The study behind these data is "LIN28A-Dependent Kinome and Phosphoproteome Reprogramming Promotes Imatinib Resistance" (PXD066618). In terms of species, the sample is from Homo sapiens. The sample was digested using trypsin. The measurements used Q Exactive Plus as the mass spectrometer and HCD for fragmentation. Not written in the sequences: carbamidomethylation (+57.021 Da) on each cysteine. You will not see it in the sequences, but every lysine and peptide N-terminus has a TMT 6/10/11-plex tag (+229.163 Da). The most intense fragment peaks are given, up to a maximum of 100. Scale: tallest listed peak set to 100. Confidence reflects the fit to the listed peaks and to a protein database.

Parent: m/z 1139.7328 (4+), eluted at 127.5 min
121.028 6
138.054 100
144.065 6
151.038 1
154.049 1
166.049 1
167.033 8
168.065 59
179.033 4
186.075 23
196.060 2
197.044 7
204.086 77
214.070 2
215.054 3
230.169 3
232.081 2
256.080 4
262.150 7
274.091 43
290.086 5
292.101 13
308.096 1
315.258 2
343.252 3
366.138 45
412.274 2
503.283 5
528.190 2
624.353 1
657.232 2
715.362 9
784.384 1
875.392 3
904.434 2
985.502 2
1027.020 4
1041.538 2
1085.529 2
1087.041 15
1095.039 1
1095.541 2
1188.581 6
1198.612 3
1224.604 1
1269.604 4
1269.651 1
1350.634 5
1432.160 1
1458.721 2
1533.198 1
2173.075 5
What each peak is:
262.15	y2
343.25	b1
503.28	b2
715.36	b4
875.39	b5
1085.53	b7
1198.61	b8
1269.65	b9
315.26	a1
138.05	HexNAc fragment
144.07	HexNAc fragment
168.07	HexNAc-2H2O
186.08	HexNAc-H2O
204.09	HexNAc
274.09	NeuAc-H2O
290.09	NeuGc-H2O
292.10	NeuAc
308.10	NeuGc
366.14	HexHexNAc
528.19	Hex2HexNAc
657.23	HexHexNAcNeuAc
985.50	Y0++
1087.04	Y1++
1188.58	Y2++
1269.60	Y3++
1350.63	Y4++
2173.08	Y1
230.17	intact tag
Top candidate: LCPDCPLLAPLN[+2585.8996]DSR, probability 90%
Modifications: an N-glycan of composition HexNAc5Hex6NeuAc1NeuGc1 on N12
Intensity explained: 88%
Protein's organism: Bos taurus